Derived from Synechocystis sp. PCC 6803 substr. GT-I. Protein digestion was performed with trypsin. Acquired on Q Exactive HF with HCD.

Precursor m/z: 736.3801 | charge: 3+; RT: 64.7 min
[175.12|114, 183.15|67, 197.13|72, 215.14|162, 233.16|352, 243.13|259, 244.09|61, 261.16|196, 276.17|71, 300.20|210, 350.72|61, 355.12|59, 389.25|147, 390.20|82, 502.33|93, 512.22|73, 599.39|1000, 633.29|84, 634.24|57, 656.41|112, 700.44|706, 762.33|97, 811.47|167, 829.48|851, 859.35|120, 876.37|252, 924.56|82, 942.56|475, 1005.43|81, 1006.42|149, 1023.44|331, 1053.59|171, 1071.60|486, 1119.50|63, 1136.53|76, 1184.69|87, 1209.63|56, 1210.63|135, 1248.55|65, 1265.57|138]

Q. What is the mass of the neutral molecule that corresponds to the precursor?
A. 2206.118 Da [(m/z − 1.00728) × 3].

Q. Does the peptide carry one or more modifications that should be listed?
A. No, none to report.

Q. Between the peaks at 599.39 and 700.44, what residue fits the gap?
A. With a residue mass of 101.05, threonine (T) matches the gap of 101.05.

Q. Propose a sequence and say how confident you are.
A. FLEDQENFLEIETPILTR, almost certain, 99%

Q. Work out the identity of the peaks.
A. y1 175.12, y2 276.17, y3 389.25, y4 502.33, y5 599.39, y5^2+ 300.20, y6 700.44, y6^2+ 350.72, y7 829.48, y8 942.56, y9 1071.60, y10 1184.69, b2 261.16, b3 390.20, b5 633.29, b6 762.33, b7 876.37, b8 1023.44, b9 1136.53, b10 1265.57, y7-H2O 811.47, y8-H2O 924.56, y9-H2O 1053.59, b7-NH3 859.35, b8-H2O 1005.43, b8-NH3 1006.42, b9-NH3 1119.50, b10-NH3 1248.55, a2 233.16, internal-LT-H2O 197.13, internal-LT 215.14, internal-LE 243.13, internal-DQ 244.09

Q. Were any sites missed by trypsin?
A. None present.

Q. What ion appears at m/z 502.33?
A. The annotation at m/z 502.33 is y4, which stands for the last 4 residues (ILTR), charge 1+.

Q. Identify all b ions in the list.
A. b2, b3, b5, b6, b7, b8, b9 and b10.